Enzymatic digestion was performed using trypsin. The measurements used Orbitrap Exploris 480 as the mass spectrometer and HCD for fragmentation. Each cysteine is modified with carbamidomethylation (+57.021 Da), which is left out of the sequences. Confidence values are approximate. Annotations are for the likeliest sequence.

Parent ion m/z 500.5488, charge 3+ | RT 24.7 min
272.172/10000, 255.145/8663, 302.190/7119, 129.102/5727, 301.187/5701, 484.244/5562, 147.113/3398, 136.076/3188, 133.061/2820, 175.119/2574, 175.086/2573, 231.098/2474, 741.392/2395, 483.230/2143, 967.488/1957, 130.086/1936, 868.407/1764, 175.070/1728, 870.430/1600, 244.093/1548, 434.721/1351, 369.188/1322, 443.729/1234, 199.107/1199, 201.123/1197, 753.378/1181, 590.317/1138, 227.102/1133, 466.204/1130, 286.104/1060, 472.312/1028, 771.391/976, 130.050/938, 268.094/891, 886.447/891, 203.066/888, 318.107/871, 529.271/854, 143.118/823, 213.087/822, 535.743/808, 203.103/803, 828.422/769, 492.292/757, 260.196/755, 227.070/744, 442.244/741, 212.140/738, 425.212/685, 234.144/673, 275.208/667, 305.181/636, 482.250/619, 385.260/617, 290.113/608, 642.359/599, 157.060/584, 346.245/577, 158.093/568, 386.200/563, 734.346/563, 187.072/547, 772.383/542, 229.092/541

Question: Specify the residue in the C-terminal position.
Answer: Lysine, written K.

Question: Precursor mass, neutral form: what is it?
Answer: 1498.625 Da, which is the difference m/z − 1.00728 multiplied by 3.

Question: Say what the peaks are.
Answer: y(1)-18 at 129.102; y(1)-17 at 130.086; imm. Y at 136.076; y(1) at 147.113; b(2)-17 at 227.070; b(2) at 244.093; y(2) at 275.208; y(3) at 346.245; y(8)(2+) at 535.743; y(5) at 590.317; y(6) at 753.378; y(7) at 868.407

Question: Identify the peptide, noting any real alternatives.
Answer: DQADW(ox)DYDEAKK
Match confidence: 90%